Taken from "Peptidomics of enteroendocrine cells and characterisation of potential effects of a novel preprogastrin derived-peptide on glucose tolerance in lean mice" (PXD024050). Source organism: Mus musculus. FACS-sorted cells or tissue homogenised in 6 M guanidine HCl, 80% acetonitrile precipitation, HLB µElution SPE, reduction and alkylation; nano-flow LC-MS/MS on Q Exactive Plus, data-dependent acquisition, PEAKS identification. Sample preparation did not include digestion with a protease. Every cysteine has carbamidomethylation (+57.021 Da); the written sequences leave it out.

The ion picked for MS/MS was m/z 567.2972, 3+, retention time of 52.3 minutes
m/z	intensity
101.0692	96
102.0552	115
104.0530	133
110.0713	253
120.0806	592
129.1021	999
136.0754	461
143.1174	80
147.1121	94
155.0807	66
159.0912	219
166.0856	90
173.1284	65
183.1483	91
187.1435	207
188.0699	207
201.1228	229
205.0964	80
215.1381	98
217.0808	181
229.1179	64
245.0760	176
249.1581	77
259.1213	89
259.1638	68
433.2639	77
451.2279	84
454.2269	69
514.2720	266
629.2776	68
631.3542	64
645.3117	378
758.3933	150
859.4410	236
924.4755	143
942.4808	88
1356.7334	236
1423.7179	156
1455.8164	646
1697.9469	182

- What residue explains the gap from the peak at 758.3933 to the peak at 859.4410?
  The separation is 101.0477, consistent with threonine (T) at residue mass 101.0477.

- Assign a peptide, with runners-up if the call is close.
  DEVERVITIMQNPR
Match confidence: 99%

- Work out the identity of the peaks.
  y4: 514.2720
y5: 645.3117
y6: 758.3933
y7: 859.4410
y11: 1356.7334
y12: 1455.8164
b2: 245.0760
b5: 629.2776
b8: 942.4808
b8-H2O: 924.4755
a2: 217.0808
immonium Q: 101.0692
immonium E: 102.0552
immonium M: 104.0530

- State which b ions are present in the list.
  b2, b5 and b8.